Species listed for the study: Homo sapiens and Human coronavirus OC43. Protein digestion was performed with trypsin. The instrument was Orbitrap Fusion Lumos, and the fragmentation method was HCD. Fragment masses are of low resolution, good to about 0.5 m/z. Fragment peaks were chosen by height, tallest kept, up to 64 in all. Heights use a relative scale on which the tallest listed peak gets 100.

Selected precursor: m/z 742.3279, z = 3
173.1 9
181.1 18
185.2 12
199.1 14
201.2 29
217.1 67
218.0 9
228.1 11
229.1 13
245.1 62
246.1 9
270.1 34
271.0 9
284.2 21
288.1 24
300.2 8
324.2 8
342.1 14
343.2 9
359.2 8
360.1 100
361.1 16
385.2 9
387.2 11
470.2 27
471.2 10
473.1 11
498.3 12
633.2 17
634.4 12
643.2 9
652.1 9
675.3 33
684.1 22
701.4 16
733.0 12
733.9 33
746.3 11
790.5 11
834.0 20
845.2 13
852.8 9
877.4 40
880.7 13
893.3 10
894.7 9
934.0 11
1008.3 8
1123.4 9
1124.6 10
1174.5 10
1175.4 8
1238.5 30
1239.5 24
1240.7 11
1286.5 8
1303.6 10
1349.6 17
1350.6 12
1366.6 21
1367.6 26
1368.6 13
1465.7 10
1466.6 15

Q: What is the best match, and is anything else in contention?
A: DEDLSSLVQDDDM(ox)LYWHK 99%

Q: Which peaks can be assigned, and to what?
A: y2 (284.2), y3 (470.2), y4 (633.2), y6 (893.3), y8 (1123.4), y9 (1238.5), y10 (1366.6), y10^2+ (684.1), y11 (1465.7), y14^2+ (877.4), b2 (245.1), b3 (360.1), b4 (473.1), y10-17 (1349.6), b3-18 (342.1), a2 (217.1), b3 13C (361.1), y3 13C (471.2), y9 13C (1239.5), y10-17 13C (1350.6)

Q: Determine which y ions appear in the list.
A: y2, y3, y4, y6, y8, y9, y10, y11 and y14.

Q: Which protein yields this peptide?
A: MLX-interacting protein (MLXIP, Q9HAP2, Homo sapiens), residues 238 to 255.